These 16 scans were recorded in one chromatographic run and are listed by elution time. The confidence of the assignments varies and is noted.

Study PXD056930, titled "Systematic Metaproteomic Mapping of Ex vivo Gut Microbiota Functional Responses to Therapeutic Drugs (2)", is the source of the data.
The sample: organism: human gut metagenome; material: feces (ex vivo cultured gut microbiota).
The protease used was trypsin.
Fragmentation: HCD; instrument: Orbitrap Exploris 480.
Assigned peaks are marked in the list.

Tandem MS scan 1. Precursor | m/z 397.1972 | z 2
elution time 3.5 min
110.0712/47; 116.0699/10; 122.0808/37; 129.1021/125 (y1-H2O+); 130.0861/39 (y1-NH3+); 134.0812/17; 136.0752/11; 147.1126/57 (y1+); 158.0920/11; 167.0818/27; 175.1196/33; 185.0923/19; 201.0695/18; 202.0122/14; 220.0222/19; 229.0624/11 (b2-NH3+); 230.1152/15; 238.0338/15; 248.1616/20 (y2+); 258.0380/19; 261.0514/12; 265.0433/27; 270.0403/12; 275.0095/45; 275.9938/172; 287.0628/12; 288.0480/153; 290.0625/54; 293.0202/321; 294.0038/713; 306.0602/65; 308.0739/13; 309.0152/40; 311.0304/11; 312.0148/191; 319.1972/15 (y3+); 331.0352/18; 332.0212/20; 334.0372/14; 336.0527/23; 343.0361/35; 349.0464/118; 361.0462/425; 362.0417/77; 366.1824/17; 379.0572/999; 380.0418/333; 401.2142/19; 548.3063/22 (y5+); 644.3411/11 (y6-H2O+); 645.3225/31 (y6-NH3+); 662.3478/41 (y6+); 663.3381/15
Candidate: MNTQATK
Chance of being right: 0.80
Other possibilities: other 0.20

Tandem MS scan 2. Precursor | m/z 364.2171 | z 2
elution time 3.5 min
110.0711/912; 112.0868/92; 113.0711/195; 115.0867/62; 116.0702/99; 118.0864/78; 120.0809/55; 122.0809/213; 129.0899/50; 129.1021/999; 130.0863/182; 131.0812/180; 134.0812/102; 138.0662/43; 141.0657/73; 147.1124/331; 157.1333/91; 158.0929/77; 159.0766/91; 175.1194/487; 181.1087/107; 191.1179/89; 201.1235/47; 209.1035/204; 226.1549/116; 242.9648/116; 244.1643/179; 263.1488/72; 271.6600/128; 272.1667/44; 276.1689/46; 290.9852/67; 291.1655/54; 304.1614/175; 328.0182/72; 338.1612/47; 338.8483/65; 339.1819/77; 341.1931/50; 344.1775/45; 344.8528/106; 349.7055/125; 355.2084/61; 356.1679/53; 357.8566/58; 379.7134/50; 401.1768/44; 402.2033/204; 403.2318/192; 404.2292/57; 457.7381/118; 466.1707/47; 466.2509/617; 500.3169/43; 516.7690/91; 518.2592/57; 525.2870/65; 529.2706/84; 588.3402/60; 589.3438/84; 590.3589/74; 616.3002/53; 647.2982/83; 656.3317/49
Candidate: no confident match

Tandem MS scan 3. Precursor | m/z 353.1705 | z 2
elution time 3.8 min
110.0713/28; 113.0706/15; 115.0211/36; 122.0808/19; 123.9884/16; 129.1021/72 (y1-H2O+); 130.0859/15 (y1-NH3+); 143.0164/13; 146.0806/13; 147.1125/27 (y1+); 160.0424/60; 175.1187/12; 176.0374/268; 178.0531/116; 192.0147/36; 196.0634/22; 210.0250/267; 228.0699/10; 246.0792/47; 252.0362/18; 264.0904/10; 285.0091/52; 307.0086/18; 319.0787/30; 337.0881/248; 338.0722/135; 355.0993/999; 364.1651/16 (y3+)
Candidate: GGNLGC(cam)K
Chance of being right: 0.30
Other possibilities: other 0.70

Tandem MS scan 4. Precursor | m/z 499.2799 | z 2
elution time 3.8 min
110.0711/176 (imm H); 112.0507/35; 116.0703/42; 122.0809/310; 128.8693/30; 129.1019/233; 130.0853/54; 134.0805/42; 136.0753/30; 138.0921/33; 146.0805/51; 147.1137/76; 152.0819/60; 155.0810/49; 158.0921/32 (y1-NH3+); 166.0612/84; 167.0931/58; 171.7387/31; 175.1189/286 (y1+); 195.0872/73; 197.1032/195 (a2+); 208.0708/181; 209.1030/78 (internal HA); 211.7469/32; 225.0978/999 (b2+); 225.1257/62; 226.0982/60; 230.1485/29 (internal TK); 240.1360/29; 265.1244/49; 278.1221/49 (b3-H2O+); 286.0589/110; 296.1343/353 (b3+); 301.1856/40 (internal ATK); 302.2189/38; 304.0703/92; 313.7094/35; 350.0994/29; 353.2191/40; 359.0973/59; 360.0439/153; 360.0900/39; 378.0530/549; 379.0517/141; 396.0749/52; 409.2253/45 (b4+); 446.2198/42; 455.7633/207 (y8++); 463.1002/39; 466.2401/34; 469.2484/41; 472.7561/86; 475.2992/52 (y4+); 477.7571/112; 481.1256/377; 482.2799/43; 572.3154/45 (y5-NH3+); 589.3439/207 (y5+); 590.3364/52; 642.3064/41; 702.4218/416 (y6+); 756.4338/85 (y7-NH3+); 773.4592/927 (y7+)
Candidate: SHALNATKR
Chance of being right: 0.95

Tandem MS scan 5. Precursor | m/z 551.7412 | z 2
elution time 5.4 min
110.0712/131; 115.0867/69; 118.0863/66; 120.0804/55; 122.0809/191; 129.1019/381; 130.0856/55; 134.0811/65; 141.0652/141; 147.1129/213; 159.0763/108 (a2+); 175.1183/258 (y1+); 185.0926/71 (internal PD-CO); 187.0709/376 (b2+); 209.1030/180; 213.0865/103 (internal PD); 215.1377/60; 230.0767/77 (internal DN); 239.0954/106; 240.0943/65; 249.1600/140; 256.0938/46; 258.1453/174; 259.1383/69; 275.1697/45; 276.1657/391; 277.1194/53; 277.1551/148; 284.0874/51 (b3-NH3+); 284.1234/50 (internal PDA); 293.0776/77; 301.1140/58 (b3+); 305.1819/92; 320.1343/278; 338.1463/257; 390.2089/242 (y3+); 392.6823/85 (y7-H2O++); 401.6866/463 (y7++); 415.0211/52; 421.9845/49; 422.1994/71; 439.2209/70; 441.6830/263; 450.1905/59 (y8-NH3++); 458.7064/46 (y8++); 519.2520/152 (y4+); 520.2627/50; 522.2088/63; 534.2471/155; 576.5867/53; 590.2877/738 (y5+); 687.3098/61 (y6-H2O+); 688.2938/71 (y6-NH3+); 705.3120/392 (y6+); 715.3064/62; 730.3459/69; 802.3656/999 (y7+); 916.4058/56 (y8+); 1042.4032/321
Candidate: ADNPDAESQR
Chance of being right: 0.99

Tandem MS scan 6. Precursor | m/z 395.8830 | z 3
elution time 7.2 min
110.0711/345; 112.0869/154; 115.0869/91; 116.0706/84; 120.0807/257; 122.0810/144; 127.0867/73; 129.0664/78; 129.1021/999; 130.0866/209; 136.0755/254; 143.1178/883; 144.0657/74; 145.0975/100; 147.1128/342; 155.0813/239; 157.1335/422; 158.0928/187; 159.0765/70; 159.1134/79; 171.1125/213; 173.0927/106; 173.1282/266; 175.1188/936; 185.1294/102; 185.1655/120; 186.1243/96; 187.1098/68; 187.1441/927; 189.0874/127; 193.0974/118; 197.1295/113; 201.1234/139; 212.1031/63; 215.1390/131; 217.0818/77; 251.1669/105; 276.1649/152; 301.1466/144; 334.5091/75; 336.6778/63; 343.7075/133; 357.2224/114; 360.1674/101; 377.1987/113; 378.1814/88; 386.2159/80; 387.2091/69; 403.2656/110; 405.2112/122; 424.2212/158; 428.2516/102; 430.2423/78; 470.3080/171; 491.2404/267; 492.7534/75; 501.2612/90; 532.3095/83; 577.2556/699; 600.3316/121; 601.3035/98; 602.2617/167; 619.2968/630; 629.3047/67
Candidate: none found

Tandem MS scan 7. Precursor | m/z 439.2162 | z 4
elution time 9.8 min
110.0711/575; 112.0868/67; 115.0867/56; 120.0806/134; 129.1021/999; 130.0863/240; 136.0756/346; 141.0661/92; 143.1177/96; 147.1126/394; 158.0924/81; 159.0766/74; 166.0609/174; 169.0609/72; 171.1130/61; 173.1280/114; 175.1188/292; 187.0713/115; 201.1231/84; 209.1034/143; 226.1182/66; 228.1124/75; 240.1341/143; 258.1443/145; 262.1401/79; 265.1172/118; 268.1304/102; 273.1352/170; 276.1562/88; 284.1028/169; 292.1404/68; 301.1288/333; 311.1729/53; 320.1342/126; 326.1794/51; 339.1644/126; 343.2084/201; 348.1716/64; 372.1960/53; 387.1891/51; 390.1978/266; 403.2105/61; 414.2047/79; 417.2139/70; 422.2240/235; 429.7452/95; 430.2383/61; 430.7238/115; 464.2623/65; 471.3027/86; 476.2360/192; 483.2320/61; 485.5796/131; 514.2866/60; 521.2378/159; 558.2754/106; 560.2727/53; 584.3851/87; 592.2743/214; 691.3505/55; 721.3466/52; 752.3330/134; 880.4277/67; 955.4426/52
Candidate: unknown

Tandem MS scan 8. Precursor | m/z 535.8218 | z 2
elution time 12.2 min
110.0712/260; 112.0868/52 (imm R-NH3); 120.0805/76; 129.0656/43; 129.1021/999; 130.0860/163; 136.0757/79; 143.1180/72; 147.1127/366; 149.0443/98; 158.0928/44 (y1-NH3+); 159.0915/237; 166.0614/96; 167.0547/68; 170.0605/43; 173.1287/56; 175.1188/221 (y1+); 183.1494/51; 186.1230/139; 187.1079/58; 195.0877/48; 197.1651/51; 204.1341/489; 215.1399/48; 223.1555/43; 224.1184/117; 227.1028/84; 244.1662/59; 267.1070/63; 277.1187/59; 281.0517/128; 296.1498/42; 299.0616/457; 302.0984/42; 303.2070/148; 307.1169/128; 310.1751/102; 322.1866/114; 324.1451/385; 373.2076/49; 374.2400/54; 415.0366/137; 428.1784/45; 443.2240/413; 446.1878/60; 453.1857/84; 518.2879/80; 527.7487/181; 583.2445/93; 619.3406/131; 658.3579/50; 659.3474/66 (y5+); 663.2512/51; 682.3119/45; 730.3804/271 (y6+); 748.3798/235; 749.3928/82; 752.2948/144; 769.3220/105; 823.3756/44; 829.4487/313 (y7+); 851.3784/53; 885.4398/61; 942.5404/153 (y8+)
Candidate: KLVAQVEQR
Chance of being right: 0.90

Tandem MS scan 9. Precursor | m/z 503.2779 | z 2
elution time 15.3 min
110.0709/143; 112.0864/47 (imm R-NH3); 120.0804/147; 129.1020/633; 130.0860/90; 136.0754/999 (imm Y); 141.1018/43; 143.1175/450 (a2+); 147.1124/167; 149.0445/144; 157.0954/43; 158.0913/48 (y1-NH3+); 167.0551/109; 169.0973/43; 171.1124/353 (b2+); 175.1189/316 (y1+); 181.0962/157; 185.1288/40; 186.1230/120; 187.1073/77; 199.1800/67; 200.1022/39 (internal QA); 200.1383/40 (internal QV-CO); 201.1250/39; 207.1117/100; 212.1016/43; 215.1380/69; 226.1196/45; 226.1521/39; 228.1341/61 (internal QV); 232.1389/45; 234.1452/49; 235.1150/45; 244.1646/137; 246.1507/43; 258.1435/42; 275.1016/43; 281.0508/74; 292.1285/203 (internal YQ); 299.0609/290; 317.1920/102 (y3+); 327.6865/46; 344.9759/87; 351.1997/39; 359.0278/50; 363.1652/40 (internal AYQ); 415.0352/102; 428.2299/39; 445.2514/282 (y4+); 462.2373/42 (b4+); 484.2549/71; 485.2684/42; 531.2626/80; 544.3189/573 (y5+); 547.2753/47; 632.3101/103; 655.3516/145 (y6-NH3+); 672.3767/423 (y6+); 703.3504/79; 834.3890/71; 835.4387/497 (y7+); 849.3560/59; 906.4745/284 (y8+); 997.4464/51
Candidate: VAYQVQAAR
Chance of being right: 0.99
Looks chimeric with: TPADKYMATGNQGR (3+), giving 232.1389 -> y2+ | 531.2626 -> y5+ | 632.3101 -> y6+ | 703.3504 -> y7+ | 834.3890 -> y8+ | 997.4464 -> y9+

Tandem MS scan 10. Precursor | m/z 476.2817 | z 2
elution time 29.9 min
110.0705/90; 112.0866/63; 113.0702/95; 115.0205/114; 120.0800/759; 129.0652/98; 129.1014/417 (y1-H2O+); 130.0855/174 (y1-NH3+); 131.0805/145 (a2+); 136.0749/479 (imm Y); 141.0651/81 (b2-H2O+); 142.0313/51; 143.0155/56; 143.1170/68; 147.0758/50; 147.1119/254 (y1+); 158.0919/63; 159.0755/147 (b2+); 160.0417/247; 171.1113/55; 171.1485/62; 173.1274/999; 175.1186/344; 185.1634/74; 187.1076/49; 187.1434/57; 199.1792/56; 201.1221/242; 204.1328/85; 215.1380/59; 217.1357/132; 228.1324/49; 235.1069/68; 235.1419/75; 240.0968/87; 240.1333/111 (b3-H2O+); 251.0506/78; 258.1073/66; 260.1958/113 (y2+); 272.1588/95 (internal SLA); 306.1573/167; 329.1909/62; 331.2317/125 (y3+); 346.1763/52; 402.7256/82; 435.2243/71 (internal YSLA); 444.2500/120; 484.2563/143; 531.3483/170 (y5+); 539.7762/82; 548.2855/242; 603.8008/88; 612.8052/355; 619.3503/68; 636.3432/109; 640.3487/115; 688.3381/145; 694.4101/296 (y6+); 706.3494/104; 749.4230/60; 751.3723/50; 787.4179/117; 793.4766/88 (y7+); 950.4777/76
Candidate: GTVYSLALK
Chance of being right: 0.95

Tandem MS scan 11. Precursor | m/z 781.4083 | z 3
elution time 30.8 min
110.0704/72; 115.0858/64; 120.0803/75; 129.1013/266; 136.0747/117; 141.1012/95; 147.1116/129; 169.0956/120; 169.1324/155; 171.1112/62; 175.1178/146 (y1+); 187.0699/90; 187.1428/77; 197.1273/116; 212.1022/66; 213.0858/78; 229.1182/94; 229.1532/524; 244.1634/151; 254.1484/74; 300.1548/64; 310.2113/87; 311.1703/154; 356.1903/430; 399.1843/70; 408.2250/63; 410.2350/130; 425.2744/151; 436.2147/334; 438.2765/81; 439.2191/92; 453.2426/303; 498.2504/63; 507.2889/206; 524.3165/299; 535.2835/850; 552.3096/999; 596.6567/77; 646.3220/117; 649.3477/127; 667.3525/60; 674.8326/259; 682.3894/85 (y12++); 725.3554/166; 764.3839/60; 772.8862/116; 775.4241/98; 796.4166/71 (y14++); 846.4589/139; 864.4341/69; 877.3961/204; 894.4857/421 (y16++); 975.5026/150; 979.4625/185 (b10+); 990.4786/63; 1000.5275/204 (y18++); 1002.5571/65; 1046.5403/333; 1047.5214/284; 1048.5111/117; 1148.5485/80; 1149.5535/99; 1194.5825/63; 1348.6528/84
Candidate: SSPAPDPVNNPVLTPGEPERLR
Chance of being right: 0.60
Other possibilities: other 0.40

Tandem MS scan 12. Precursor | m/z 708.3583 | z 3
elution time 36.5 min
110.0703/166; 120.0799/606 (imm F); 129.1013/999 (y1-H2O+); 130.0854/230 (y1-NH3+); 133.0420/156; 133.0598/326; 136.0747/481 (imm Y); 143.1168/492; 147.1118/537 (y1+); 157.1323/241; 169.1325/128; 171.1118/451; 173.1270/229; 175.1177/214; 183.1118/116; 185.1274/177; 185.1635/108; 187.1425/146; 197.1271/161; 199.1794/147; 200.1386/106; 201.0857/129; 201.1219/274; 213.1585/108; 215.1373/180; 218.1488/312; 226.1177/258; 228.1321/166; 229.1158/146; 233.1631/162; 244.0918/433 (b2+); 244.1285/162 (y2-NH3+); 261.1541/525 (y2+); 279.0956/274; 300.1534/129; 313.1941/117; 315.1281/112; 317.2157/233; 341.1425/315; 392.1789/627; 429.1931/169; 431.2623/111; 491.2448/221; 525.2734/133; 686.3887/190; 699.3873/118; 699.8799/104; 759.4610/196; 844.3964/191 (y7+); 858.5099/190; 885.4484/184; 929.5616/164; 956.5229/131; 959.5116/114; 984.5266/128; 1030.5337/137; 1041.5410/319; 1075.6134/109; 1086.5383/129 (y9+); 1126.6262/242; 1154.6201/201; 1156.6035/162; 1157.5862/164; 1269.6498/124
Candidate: DQFTAVYLVNKPEDIENK
Chance of being right: 0.80
Other possibilities: other 0.20

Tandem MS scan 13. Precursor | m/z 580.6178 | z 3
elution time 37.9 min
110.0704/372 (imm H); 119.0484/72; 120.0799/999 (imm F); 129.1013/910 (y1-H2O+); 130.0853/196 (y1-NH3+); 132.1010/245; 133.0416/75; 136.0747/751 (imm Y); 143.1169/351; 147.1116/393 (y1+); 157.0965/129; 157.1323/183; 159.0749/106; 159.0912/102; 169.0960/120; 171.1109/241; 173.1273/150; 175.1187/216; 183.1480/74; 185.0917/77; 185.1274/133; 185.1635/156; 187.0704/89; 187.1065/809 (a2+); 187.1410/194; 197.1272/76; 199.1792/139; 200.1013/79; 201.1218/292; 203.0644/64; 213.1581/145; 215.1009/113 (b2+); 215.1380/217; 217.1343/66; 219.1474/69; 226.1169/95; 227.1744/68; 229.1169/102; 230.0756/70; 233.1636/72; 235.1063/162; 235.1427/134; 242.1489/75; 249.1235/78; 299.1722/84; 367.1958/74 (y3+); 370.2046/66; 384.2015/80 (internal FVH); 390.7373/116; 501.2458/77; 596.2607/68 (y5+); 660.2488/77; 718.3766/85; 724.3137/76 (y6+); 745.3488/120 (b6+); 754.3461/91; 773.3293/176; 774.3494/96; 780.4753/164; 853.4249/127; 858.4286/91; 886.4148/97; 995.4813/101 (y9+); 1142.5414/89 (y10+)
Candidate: DVFVHFSAIQNDGYK
Chance of being right: 0.85
Other possibilities: other 0.15

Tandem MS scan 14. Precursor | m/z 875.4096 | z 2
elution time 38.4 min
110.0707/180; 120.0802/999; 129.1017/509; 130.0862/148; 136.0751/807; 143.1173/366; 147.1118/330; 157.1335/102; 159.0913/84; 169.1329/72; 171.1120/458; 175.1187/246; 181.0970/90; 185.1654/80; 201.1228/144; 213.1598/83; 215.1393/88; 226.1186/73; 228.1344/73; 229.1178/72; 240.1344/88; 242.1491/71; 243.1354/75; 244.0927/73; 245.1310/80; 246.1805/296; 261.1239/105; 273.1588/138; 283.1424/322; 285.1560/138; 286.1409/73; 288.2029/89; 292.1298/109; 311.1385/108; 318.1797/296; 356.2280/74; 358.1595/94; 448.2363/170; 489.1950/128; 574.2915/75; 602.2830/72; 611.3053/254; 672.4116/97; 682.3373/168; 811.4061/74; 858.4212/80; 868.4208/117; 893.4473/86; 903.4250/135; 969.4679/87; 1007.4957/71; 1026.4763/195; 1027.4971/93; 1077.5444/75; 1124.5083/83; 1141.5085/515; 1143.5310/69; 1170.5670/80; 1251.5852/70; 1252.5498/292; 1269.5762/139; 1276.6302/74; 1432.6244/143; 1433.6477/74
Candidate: unassigned

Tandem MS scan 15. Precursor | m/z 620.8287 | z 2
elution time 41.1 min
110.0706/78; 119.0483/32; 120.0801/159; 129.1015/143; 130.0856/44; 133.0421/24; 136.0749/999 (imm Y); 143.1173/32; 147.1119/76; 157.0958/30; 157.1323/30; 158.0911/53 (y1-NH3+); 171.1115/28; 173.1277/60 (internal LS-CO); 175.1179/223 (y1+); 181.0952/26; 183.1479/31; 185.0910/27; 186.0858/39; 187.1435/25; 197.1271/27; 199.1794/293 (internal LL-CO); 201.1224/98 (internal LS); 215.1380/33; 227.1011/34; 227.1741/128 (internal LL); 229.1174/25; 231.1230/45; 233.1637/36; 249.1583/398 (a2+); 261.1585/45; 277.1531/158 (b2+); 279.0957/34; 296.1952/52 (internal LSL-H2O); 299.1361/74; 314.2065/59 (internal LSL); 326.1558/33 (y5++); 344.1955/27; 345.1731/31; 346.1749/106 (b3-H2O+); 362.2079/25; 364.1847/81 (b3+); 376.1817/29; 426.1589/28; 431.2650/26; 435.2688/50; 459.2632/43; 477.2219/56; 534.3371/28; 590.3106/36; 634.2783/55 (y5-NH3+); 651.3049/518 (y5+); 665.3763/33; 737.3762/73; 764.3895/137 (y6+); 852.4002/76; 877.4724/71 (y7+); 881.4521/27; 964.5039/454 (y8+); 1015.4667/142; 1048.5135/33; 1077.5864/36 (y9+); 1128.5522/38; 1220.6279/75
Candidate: YLSLLPYTDR
Chance of being right: 0.90

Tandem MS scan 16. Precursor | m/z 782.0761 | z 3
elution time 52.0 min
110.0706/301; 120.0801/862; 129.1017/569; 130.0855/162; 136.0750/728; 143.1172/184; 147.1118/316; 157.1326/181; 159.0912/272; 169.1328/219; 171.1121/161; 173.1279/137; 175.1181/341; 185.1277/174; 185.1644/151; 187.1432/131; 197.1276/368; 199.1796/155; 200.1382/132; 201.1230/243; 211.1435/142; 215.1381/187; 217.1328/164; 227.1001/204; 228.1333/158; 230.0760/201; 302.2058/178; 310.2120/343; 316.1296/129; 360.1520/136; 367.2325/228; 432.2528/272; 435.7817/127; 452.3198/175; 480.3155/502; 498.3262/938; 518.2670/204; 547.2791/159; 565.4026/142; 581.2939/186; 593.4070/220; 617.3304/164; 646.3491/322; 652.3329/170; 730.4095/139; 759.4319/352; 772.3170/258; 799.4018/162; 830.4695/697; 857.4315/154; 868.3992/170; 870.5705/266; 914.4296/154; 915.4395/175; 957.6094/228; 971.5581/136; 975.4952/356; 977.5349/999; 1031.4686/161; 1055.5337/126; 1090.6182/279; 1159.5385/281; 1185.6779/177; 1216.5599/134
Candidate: no peptide assigned